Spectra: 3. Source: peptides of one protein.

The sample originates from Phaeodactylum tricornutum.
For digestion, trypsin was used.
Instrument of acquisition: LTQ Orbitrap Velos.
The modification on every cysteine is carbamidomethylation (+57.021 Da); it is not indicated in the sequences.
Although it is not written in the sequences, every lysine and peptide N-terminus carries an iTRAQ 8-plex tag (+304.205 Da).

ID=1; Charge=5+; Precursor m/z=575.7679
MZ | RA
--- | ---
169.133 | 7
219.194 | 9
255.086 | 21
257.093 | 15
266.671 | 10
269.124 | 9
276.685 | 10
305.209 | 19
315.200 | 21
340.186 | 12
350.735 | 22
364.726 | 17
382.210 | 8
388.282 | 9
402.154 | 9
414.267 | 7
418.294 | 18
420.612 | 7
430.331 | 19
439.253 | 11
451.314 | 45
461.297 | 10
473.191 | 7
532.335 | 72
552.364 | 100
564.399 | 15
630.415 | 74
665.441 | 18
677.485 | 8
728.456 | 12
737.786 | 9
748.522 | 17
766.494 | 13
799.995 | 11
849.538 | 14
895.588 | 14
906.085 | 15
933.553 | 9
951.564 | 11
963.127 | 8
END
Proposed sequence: LNPVVKPLEVLLGQTITK
Confidence in the match: confident
What each peak is:
| m/z | ion |
|---|---|
| 276.685 | y2^2 |
| 305.209 | cleaved tag |
| 340.186 | internal PLE |
| 418.294 | b1 |
| 439.253 | internal PLEV |
| 451.314 | y1 |
| 532.335 | b2 |
| 552.364 | y2 |
| 630.415 | b6^2 |
| 665.441 | y3 |
| 728.456 | b4 |
| 766.494 | y4 |
| 799.995 | b9^2 |
| 849.538 | b10^2 |
| 906.085 | b11^2 |
| 933.553 | y6-18 |
| 951.564 | y6 |

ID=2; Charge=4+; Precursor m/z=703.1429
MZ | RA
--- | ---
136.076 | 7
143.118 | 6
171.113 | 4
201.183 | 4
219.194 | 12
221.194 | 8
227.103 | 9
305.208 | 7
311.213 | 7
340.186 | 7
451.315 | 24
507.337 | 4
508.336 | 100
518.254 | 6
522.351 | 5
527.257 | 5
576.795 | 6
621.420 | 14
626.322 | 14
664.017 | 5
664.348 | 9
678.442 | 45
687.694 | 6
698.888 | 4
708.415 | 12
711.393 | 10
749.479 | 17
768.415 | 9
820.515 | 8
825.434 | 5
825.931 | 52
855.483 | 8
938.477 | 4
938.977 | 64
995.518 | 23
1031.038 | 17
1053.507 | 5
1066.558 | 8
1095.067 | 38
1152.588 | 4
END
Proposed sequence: FYSGETKNDPELAAGLGK
Confidence in the match: confident
What each peak is:
| m/z | ion |
|---|---|
| 136.076 | imm. Y |
| 143.118 | internal GL-28 |
| 171.113 | internal GL |
| 227.103 | internal PE |
| 311.213 | y3^2 |
| 340.186 | internal PEL |
| 451.315 | y1 |
| 508.336 | y2 |
| 621.420 | y3 |
| 678.442 | y4 |
| 698.888 | parent-17^4 |
| 711.393 | b7^2 |
| 749.479 | y5 |
| 768.415 | b8^2 |
| 820.515 | y6 |
| 825.931 | b9^2 |
| 938.977 | b11^2 |
| 995.518 | b12^2 |
| 1031.038 | b13^2 |
| 1066.558 | b14^2 |
| 1095.067 | b15^2 |

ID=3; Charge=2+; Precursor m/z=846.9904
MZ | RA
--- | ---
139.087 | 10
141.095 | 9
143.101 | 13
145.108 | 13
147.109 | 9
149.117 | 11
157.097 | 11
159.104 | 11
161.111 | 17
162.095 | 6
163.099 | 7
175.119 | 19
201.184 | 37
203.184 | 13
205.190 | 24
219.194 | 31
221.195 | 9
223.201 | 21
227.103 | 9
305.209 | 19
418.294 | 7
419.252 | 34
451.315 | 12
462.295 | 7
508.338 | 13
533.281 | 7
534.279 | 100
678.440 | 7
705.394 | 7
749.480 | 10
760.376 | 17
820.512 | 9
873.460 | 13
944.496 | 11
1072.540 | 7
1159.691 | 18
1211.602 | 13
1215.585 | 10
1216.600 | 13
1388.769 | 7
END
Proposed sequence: NDPELAAGLGK
Confidence in the match: confident
What each peak is:
| m/z | ion |
|---|---|
| 227.103 | internal PE |
| 305.209 | cleaved tag |
| 419.252 | b1 |
| 451.315 | y1 |
| 508.338 | y2 |
| 534.279 | b2 |
| 678.440 | y4 |
| 749.480 | y5 |
| 760.376 | b4 |
| 820.512 | y6 |
| 873.460 | b5 |
| 944.496 | b6 |
| 1072.540 | b8 |
| 1159.691 | y9 |

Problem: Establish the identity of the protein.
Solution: Phosphoglycerate kinase (PGK2, Q9LLY5).

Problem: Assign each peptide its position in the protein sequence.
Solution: LNPVVKPLEVLLGQTITK (124-141), FYSGETKNDPELAAGLGK (170-187), NDPELAAGLGK (177-187).

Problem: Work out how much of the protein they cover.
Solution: Covered: 36 of 449 residues = 8%.